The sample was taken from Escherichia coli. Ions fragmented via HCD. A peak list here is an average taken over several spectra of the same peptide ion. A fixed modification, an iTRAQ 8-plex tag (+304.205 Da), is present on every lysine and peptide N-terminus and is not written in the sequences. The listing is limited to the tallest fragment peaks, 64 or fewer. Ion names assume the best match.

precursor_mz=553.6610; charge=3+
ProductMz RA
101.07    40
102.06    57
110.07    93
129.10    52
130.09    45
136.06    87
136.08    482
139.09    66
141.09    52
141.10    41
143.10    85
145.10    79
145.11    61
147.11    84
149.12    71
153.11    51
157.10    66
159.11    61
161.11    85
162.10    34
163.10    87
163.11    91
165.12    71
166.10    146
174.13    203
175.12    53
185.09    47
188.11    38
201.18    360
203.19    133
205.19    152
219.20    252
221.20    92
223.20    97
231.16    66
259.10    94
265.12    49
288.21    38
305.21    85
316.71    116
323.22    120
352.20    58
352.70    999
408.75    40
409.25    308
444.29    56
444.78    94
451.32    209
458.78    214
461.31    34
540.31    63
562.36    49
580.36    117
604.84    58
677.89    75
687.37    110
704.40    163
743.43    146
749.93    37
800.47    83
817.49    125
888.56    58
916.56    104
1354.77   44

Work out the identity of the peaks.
{"451.32": "y1", "580.36": "y2", "743.43": "y3", "461.31": "b1", "231.16": "b1++", "704.40": "b3", "352.70": "b3++", "817.49": "b4", "409.25": "b4++", "916.56": "b5", "458.78": "b5++", "540.31": "b6++", "604.84": "b7++", "562.36": "y2-H2O", "687.37": "b3-NH3", "800.47": "b4-NH3", "888.56": "a5", "101.07": "imm Q", "102.06": "imm E", "136.08": "imm Y", "305.21": "cleaved tag"}

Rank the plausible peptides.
{"RQDLVYEK": 0.99}

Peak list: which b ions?
b1, b3, b4, b5, b6 and b7.